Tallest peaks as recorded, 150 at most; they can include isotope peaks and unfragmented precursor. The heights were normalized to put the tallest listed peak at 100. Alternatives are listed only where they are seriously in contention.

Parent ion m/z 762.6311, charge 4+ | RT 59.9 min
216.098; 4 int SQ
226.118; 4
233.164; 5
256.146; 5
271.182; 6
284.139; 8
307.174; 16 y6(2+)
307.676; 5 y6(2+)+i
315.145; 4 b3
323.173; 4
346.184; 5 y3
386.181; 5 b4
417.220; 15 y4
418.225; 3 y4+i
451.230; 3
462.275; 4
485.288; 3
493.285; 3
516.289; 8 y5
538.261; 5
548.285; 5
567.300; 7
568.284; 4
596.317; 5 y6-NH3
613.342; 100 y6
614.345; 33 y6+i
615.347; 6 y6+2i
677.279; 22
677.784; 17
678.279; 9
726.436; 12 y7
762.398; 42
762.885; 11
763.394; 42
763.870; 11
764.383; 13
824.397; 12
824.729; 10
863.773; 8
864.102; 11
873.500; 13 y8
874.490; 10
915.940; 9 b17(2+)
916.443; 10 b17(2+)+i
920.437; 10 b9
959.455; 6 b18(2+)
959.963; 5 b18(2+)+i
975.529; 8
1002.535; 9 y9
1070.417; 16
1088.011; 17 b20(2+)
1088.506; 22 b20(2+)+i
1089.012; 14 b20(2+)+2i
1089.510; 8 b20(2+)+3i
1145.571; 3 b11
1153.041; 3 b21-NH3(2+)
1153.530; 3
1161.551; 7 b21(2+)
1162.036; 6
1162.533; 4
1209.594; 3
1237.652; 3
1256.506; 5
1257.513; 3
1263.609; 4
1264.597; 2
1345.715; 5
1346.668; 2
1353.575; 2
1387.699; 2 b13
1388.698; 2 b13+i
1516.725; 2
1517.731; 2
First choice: GAWAVSHPNPKEIEAQDSQEFLPVAGNR [99%]
Modified residues: none
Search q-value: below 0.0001
Stretches of unproven order: G1-W3, V5-N9, P10-K11, E12-I13, E14-D17, G26-R28

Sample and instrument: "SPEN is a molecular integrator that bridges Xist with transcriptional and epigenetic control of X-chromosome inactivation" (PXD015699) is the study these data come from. Sample: Mus musculus. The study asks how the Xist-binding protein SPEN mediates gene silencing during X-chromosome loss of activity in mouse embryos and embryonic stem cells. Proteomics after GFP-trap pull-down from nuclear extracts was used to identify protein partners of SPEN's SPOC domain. The sample: material: nuclear extract; extract: GFP-trap immunoprecipitate. Enzyme: trypsin. Mass spectrometer: Q Exactive HF-X. Fragmentation method: HCD.